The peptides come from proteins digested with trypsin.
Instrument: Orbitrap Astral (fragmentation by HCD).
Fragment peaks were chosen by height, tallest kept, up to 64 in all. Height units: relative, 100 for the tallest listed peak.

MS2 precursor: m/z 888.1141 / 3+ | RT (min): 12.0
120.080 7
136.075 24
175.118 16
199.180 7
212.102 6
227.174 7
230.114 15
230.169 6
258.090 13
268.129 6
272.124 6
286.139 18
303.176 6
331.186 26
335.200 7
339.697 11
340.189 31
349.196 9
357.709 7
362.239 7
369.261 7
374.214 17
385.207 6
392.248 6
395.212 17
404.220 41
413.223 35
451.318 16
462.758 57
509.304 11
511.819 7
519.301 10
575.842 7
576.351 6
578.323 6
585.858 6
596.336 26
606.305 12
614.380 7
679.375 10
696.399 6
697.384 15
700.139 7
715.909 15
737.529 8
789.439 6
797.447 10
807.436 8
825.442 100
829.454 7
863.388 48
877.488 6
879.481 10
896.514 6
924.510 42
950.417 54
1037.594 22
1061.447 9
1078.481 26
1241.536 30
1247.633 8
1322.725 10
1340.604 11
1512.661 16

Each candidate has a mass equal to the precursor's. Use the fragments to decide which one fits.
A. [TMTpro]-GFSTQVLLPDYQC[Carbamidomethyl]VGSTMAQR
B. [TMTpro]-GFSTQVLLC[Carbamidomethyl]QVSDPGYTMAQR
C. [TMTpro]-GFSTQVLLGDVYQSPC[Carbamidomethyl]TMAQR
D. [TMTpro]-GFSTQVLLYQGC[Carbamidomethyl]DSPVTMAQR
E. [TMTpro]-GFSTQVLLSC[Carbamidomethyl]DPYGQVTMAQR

[TMTpro]-GFSTQVLLGDVYQSPC[Carbamidomethyl]TMAQR, labeled C.

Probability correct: 99%
Marked peaks: 175.118 y1 +R; 303.176 y2 +Q; 374.214 y3 +A; 606.305 y5 +TM; 863.388 y7 +PC[Carbamidomethyl]; 950.417 y8 +S; 1078.481 y9 +Q; 1241.536 y10 +Y; 1340.604 y11 +V; 1512.661 y13 +GD; 362.239 b1 +[TMTpro]-G; 509.304 b2 +F; 596.336 b3 +S; 697.384 b4 +T; 825.442 b5 +Q; 924.510 b6 +V; 1037.594 b7 +L; 1322.725 b10 +LGD; 1061.447 y9-17; 578.323 b3-18; 679.375 b4-18; 807.436 b5-18; 797.447 a5; 896.514 a6; 199.180 internal-LL-28; 212.102 internal-TQ-18; 227.174 internal-LL; 230.114 internal-TQ; 258.090 internal-PC[Carbamidomethyl]; 272.124 internal-GDV; 286.139 internal-LGD; 385.207 internal-LGDV; 120.080 immonium F; 136.075 immonium Y